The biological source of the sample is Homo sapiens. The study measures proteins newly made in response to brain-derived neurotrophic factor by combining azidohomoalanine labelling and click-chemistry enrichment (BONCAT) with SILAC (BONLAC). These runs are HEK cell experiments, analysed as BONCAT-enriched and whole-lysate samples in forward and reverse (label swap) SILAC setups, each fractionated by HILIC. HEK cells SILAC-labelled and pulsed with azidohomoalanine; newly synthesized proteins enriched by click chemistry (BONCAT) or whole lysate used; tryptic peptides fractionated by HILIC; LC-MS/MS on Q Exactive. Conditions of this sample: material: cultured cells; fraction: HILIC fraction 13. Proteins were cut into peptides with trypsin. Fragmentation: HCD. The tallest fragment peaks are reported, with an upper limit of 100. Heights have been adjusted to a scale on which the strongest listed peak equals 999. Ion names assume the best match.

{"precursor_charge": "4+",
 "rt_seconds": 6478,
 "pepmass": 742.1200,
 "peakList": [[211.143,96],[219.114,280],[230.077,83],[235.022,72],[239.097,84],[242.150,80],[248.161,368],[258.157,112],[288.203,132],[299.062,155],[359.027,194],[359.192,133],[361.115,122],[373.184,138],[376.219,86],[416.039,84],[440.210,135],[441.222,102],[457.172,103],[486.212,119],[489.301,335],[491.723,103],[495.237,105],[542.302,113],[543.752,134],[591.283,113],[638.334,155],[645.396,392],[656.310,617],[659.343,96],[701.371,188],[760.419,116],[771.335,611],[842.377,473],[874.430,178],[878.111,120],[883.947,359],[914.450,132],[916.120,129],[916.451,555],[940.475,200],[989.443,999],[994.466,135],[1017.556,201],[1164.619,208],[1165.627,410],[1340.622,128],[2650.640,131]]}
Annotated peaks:
m/z 248.161: y2
m/z 376.219: y3
m/z 489.301: y4
m/z 645.396: y6
m/z 760.419: y7
m/z 1017.556: y9
m/z 1164.619: y10
m/z 659.343: y17^3
m/z 916.120: y23^3
m/z 219.114: b2
m/z 591.283: b5
m/z 874.430: b7
m/z 989.443: b8
m/z 495.237: b8^2
m/z 543.752: b9^2
m/z 359.192: y3-NH3
m/z 638.334: y11-NH3^2
m/z 771.335: b13-H2O^2
m/z 211.143: internal-PL
m/z 230.077: internal-ND
m/z 242.150: internal-IQ
m/z 258.157: internal-TR
m/z 361.115: internal-NDM
m/z 373.184: internal-DTR
m/z 440.210: internal-DPLN
m/z 916.451: y23^3 13C
m/z 1165.627: y10 13C
Peptide: FADTRPWDPLNDMIQFEKDGVIQTK at M+1 - about even / FADTRPWDPLN(+0.98)DMIQFEKDGVIQTK - less likely / FADTRPWDPLNDMIQ(+0.98)FEKDGVIQTK - less likely
Protein match: Oxysterol-binding protein-related protein 8 (OSBPL8, Q9BZF1); Protein positions: 745-769; Taxon: Homo sapiens